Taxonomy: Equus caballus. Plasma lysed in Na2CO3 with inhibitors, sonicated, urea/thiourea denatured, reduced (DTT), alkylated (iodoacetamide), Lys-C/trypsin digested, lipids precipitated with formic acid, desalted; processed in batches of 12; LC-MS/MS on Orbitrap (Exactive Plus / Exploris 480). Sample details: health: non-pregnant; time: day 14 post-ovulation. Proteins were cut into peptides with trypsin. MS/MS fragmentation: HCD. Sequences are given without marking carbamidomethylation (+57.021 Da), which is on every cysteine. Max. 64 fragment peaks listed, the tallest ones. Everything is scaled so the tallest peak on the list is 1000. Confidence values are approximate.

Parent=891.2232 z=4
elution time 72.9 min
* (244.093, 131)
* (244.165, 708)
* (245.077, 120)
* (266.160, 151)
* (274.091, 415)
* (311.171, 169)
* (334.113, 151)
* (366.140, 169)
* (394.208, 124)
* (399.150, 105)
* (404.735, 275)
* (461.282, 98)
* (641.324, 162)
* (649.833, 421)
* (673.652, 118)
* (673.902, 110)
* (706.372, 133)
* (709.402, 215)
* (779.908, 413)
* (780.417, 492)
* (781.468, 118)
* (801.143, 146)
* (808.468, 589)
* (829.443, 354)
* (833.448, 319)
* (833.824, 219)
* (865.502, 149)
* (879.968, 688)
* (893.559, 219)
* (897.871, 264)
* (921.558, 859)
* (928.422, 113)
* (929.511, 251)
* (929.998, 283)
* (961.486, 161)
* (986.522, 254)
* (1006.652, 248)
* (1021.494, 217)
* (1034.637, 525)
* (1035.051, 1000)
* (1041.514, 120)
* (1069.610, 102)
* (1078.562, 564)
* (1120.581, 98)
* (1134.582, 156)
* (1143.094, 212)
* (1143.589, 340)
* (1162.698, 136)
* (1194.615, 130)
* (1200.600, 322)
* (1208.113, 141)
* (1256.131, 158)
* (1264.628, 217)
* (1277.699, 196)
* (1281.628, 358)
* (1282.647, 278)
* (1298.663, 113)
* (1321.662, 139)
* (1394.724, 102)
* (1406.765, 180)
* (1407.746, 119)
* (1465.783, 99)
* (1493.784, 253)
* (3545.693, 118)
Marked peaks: internal QD (244.093) | internal DE (245.077) | internal PNV (311.171) | b7++ (404.735) | b8++ (461.282) | y12-NH3++ (641.324) | y12++ (649.833) | y13++ (706.372) | b6 (709.402) | y14++ (779.908) | y14++ M+1 (780.417) | b7 (808.468) | y15++ (829.443) | y16++ (879.968) | a8 (893.559) | b8 (921.558) | y17++ (929.511) | y18++ (986.522) | b9 (1034.637) | y19++ (1035.051) | y20++ (1078.562) | y21-NH3++ (1134.582) | y21++ (1143.094) | y21++ M+1 (1143.589) | b10 (1162.698) | y22++ (1200.600) | y23-NH3++ (1256.131) | y23++ (1264.628) | b11 (1277.699) | y12-NH3 (1281.628) | y12 (1298.663) | y13-NH3 (1394.724) | b12 (1406.765) | b26-NH3++ (1465.783) | b13 (1493.784)
Hits:
1. VEVRPQVLIQDESPNVTVFIPPRDAFTGPGQR: highly likely, 90%
Theoretical neutral mass: 3560.8740 Da
Precursor error: -2.9 ppm
Bond coverage: 15 of 31
Species: Equus caballus
Precursor neutral mass: 3560.864 Da